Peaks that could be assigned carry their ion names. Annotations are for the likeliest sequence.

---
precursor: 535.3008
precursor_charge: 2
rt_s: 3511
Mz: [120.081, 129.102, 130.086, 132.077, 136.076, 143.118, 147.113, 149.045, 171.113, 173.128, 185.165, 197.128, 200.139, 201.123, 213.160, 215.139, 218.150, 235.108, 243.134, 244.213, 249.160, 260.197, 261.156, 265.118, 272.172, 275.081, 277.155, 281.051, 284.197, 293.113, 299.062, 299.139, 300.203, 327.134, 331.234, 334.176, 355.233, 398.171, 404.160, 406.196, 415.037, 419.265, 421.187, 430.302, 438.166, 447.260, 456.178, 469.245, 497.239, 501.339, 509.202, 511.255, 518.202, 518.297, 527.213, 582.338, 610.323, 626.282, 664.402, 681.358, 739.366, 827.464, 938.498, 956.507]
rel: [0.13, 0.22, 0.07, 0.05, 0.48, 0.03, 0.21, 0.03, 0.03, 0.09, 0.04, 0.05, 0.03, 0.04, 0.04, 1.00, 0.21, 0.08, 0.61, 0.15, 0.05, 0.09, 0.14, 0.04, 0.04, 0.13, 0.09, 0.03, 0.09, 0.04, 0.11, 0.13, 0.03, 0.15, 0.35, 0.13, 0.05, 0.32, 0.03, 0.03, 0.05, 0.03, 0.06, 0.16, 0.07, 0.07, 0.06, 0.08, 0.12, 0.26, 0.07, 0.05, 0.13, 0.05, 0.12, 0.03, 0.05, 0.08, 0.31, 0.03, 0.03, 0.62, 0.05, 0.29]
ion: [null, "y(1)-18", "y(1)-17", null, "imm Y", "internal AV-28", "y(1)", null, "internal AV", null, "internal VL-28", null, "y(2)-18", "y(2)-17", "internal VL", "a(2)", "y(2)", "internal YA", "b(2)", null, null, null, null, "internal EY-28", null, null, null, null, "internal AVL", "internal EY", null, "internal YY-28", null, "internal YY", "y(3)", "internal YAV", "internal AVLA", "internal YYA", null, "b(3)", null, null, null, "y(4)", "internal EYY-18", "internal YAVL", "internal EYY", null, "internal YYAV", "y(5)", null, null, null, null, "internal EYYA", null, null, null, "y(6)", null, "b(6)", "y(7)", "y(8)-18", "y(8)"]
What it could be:
- IEYYAVLAK	99%
Mods: none | Monoisotopic mass: 1068.5855 Da | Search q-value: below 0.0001 | Species: Entamoeba histolytica | Observed mass: 1068.587 Da

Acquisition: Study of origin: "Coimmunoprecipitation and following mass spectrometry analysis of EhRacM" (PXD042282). The sample originates from Entamoeba histolytica HM-1:IMSS. Sample conditions: strain: HM-1:IMSS; material: trophozoites; genotype: empty vector (pEhEx-HA mock); treatment: DSP crosslinking; medium: BIS medium; extract: anti-HA co-immunoprecipitation eluate. Digestion: trypsin. Source instrument: Orbitrap Fusion Lumos.